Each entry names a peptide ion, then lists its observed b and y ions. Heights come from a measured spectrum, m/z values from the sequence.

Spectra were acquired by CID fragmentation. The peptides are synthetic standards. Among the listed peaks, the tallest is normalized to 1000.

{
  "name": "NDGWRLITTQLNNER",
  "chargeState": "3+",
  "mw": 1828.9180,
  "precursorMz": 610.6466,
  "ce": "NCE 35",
  "msms": [[175.119, 10, "y1"], [230.077, 110, "b2"], [287.099, 30, "b3"], [304.162, 50, "y2"], [323.169, 60, "y5++"], [371.685, 50, "b6++"], [387.199, 80, "y6++"], [418.204, 120, "y3"], [428.227, 190, "b7++"], [437.723, 180, "y7++"], [473.178, 60, "b4"], [478.751, 180, "b8++"], [488.246, 270, "y8++"], [529.275, 100, "b9++"], [532.247, 650, "y4"], [544.788, 30, "y9++"], [593.304, 720, "b10++"], [601.330, 20, "y10++"], [629.279, 60, "b5"], [645.331, 690, "y5"], [649.846, 600, "b11++"], [679.381, 270, "y11++"], [706.868, 50, "b12++"], [742.363, 120, "b6"], [763.889, 70, "b13++"], [772.421, 190, "y12++"], [773.390, 300, "y6"], [800.931, 1000, "y13++"], [828.410, 100, "b14++"], [855.447, 290, "b7"], [858.445, 100, "y14++"], [874.438, 120, "y7"], [956.495, 130, "b8"], [975.485, 320, "y8"], [1057.542, 40, "b9"], [1185.601, 40, "b10"]]
}

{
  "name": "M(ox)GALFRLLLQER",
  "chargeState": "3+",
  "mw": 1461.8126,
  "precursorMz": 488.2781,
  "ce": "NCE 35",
  "msms": [[205.064, 156, "b2"], [273.156, 31, "y4++"], [276.101, 156, "b3"], [304.162, 31, "y2"], [389.185, 125, "b4"], [403.223, 31, "b7++"], [432.220, 219, "y3"], [459.765, 125, "b8++"], [464.290, 94, "y7++"], [516.307, 31, "b9++"], [537.825, 531, "y8++"], [545.304, 344, "y4"], [594.367, 1000, "y9++"], [629.885, 281, "y10++"], [658.388, 469, "y5"]]
}

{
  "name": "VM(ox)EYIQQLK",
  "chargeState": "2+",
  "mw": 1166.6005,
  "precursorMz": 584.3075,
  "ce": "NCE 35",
  "msms": [[247.111, 190, "b2"], [260.197, 40, "y2"], [376.154, 100, "b3"], [388.255, 80, "y3"], [516.314, 250, "y4"], [534.773, 300, "y8++"], [539.217, 110, "b4"], [629.398, 220, "y5"], [652.301, 110, "b5"], [780.360, 60, "b6"], [792.461, 310, "y6"], [908.418, 50, "b7"], [921.504, 1000, "y7"], [1021.502, 110, "b8"], [1068.539, 20, "y8"]]
}

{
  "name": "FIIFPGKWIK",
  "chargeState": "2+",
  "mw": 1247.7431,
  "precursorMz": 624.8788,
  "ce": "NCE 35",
  "msms": [[260.197, 20, "y2"], [261.160, 410, "b2"], [364.726, 120, "y6++"], [374.244, 250, "b3"], [438.261, 50, "y7++"], [446.276, 50, "y3"], [495.284, 400, "b8++"], [521.312, 60, "b4"], [551.826, 60, "b9++"], [631.393, 20, "y5"], [728.445, 1000, "y6"], [875.514, 650, "y7"], [988.598, 580, "y8"], [989.561, 360, "b8"], [1102.645, 100, "b9"]]
}

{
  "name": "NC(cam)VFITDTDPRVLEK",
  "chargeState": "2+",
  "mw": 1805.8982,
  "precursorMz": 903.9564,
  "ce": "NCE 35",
  "msms": [[275.081, 30, "b2"], [374.149, 80, "b3"], [488.308, 40, "y4"], [521.218, 70, "b4"], [634.302, 70, "b5"], [644.409, 50, "y5"], [709.840, 10, "b12++"], [717.385, 110, "y12++"], [735.349, 30, "b6"], [741.462, 1000, "y6"], [766.920, 650, "y13++"], [846.935, 20, "y14++"], [850.376, 70, "b7"], [856.489, 30, "y7"], [951.424, 20, "b8"], [957.536, 90, "y8"], [1066.451, 240, "b9"], [1072.563, 50, "y9"], [1163.504, 40, "b10"], [1173.611, 150, "y10"], [1286.695, 70, "y11"], [1319.605, 70, "b11"], [1418.673, 20, "b12"], [1433.763, 90, "y12"], [1531.757, 20, "b13"], [1532.832, 30, "y13"], [1660.800, 10, "b14"]]
}

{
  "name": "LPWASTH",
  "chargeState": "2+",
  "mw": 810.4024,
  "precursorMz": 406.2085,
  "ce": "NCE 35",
  "msms": [[156.077, 30, "y1"], [211.144, 70, "b2"], [301.140, 110, "y5++"], [344.156, 40, "y3"], [349.666, 1000, "y6++"], [397.223, 110, "b3"], [415.194, 70, "y4"], [468.261, 10, "b4"], [601.273, 270, "y5"], [698.326, 60, "y6"]]
}

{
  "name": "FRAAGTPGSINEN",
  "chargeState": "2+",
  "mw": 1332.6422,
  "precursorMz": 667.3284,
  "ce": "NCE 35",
  "msms": [[262.103, 20, "y2"], [304.177, 30, "b2"], [375.214, 20, "b3"], [376.146, 80, "y3"], [446.251, 80, "b4"], [489.230, 30, "y4"], [503.272, 50, "b5"], [536.780, 30, "b11++"], [576.262, 30, "y5"], [601.302, 330, "b12++"], [604.320, 1000, "b6"], [633.284, 10, "y6"], [730.337, 940, "y7"], [758.394, 50, "b8"], [831.384, 40, "y8"], [845.426, 90, "b9"], [888.406, 50, "y9"], [958.510, 360, "b10"], [959.443, 170, "y10"], [1030.480, 50, "y11"], [1072.553, 100, "b11"], [1201.596, 30, "b12"]]
}

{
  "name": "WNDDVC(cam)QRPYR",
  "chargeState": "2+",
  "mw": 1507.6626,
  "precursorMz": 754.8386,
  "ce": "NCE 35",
  "msms": [[301.130, 30, "b2"], [338.182, 10, "y2"], [416.156, 10, "b3"], [435.235, 240, "y3"], [440.216, 60, "y6++"], [489.751, 1000, "y7++"], [531.183, 60, "b4"], [537.725, 20, "b8++"], [547.264, 520, "y8++"], [586.251, 20, "b9++"], [591.336, 70, "y4"], [604.777, 50, "y9++"], [661.799, 110, "y10++"], [667.783, 30, "b10++"], [719.395, 150, "y5"], [879.425, 20, "y6"], [978.494, 40, "y7"], [1074.442, 120, "b8"], [1093.521, 20, "y8"], [1334.558, 70, "b10"]]
}

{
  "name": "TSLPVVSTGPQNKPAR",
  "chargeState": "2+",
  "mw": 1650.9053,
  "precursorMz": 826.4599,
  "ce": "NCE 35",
  "msms": [[343.209, 70, "y3"], [471.304, 20, "y4"], [484.767, 20, "y9++"], [498.292, 10, "b5"], [528.283, 20, "y10++"], [577.817, 90, "y11++"], [585.347, 20, "y5"], [597.361, 20, "b6"], [675.878, 1000, "y13++"], [684.393, 20, "b7"], [713.405, 20, "y6"], [732.420, 210, "y14++"], [785.440, 10, "b8"], [810.458, 120, "y7"], [867.480, 210, "y8"], [968.527, 160, "y9"], [1055.559, 390, "y10"], [1154.628, 140, "y11"], [1253.696, 30, "y12"], [1309.711, 20, "b13"], [1350.749, 90, "y13"]]
}

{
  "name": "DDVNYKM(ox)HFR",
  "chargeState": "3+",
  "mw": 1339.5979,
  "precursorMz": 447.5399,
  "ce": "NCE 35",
  "msms": [[175.119, 20, "y1"], [231.061, 130, "b2"], [303.644, 20, "y4++"], [322.187, 40, "y2"], [330.130, 50, "b3"], [368.169, 50, "b6++"], [441.687, 390, "b7++"], [459.246, 50, "y3"], [506.245, 460, "y7++"], [510.216, 20, "b8++"], [555.779, 1000, "y8++"], [606.282, 40, "y4"], [607.236, 30, "b5"], [613.293, 90, "y9++"]]
}

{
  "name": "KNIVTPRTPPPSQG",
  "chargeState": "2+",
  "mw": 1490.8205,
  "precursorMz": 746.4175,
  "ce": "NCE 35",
  "msms": [[243.145, 30, "b2"], [356.229, 60, "b3"], [388.183, 50, "y4"], [420.222, 10, "y8++"], [455.298, 160, "b4"], [455.777, 30, "b8++"], [485.235, 160, "y5"], [519.272, 20, "y10++"], [552.830, 20, "b10++"], [556.345, 240, "b5"], [568.807, 30, "y11++"], [582.288, 400, "y6"], [601.356, 40, "b11++"], [625.349, 10, "y12++"], [644.872, 100, "b12++"], [653.398, 50, "b6"], [682.370, 70, "y13++"], [683.336, 70, "y7"], [708.902, 440, "b13++"], [809.499, 50, "b7"], [839.437, 40, "y8"], [910.547, 270, "b8"], [936.490, 1000, "y9"], [1007.600, 20, "b9"], [1037.537, 860, "y10"], [1104.652, 50, "b10"], [1136.606, 400, "y11"], [1249.690, 170, "y12"], [1288.737, 40, "b12"], [1363.733, 190, "y13"]]
}

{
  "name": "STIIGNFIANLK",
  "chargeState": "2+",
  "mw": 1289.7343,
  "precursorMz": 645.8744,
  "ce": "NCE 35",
  "msms": [[260.197, 60, "y2"], [302.171, 180, "b3"], [374.240, 160, "y3"], [415.255, 200, "b4"], [445.277, 260, "y4"], [472.277, 50, "b5"], [495.293, 60, "y9++"], [551.835, 450, "y10++"], [558.361, 150, "y5"], [586.320, 30, "b6"], [602.358, 20, "y11++"], [705.429, 100, "y6"], [733.388, 40, "b7"], [819.472, 190, "y7"], [846.472, 70, "b8"], [876.494, 1000, "y8"], [917.509, 70, "b9"], [989.578, 440, "y9"], [1031.552, 60, "b10"], [1102.662, 50, "y10"], [1144.636, 60, "b11"]]
}

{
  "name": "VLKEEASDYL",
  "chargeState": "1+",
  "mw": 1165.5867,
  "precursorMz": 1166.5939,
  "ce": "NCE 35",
  "msms": [[341.255, 10, "b3"], [470.297, 80, "b4"], [599.340, 120, "b5"], [670.377, 200, "b6"], [697.304, 20, "y6"], [757.409, 140, "b7"], [826.346, 40, "y7"], [872.436, 650, "b8"], [954.441, 230, "y8"], [1035.499, 1000, "b9"], [1067.526, 20, "y9"]]
}